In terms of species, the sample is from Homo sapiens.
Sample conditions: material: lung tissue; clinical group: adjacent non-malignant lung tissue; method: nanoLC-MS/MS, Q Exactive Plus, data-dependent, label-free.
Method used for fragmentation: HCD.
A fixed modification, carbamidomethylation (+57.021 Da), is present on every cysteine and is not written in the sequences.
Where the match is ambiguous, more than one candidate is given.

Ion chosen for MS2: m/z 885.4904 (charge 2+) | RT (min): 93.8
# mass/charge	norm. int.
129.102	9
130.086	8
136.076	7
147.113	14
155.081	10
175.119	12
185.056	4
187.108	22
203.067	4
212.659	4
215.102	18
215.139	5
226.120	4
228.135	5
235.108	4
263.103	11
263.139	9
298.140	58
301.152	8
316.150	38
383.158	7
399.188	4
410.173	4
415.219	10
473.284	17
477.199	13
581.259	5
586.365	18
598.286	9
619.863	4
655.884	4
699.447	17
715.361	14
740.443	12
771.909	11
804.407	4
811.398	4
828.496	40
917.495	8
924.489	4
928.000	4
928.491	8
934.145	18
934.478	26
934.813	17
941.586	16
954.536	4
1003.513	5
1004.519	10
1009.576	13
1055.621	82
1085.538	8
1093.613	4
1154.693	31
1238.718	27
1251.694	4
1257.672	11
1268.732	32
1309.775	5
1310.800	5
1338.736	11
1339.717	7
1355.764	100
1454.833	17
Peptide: DSLVSNVNIELLNALR
Estimated probability: 99%
Error: -1.2 ppm
Intensity explained: 62%
Protein match: Transforming growth factor-beta-induced protein ig-h3 (TGFBI, Q15582)
Organism: Homo sapiens
Measured neutral mass: 1768.966 Da
Stretches of unproven order: D1-S2, N13-L15
Assigned peaks:
1355.764: y12
1055.621: y9
298.140: b3-H2O
828.496: y7
316.150: b3
1268.732: y11
1154.693: y10
187.108: int. VS
586.365: y5
699.447: y6
473.284: y4
1454.833: y13
941.586: y8
715.361: b7
175.119: y1
1338.736: y12-NH3
415.219: b4
598.286: b6-H2O
301.152: int. VSN
228.135: int. NI
185.056: b2-H2O
811.398: b8-H2O
203.067: b2